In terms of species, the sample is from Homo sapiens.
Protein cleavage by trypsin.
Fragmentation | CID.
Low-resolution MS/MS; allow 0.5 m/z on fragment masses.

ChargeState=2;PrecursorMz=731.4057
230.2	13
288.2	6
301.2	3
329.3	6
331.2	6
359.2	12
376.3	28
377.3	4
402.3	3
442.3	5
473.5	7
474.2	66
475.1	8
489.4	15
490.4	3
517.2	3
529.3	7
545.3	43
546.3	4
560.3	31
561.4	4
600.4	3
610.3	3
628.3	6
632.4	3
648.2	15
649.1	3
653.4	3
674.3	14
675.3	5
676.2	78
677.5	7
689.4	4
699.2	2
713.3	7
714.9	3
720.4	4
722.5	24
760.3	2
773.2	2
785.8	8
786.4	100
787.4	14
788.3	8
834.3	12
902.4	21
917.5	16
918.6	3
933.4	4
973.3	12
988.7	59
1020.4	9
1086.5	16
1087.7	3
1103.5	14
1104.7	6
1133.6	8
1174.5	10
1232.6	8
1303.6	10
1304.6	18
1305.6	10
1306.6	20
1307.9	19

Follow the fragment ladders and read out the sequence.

The precursor m/z of 731.4057 at charge 2+ translates to a neutral mass of 1460.797 Da.

y series, read from the C-terminus, beginning at water plus a proton (19.018):
y1 376.3: +357.3 = K(+229.16)
y2 489.4: +113.1 = L/I
y3 560.3: +70.9 = A
y4 689.4: +129.1 = E
y5 786.4: +97.0 = P
y6 917.5: +131.1 = M
y7 988.7: +71.2 = A
y8 1103.5: +114.8 = D
Last y ion to whole peptide (MH+): 358.3 = E with the terminal +229.16

Reading from the N-terminal end, the b series starts at a proton (1.007):
b1 359.2: +358.2 = E with the terminal +229.16
b2 474.2: +115.0 = D
b3 545.3: +71.1 = A
b4 676.2: +130.9 = M
b5 773.2: +97.0 = P
b6 902.4: +129.2 = E
b7 973.3: +70.9 = A
b8 1086.5: +113.2 = L/I
What remains between the final b ion and the whole peptide (MH+, less water)? 357.3 = K(+229.16)

So the match is [TMT6plex]-EDAMPEALK[TMT6plex], and its mass works out to 1460.795 Da. Telling L from I takes more than these masses.

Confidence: 0.99
Peak labels: 331.2: a(1) | 359.2: b(1) | 376.3: y(1) | 377.3: y(1) iso1 | 474.2: b(2) | 475.1: b(2) iso1 | 489.4: y(2) | 490.4: y(2) iso1 | 517.2: a(3) | 545.3: b(3) | 546.3: b(3) iso1 | 560.3: y(3) | 561.4: y(3) iso1 | 676.2: b(4) | 689.4: y(4) | 722.5: prec-H2O++ | 773.2: b(5) | 786.4: y(5) | 787.4: y(5) iso1 | 902.4: b(6) | 917.5: y(6) | 918.6: y(6) iso1 | 973.3: b(7) | 988.7: y(7) | 1086.5: b(8) | 1087.7: b(8) iso1 | 1103.5: y(8) | 1104.7: y(8) iso1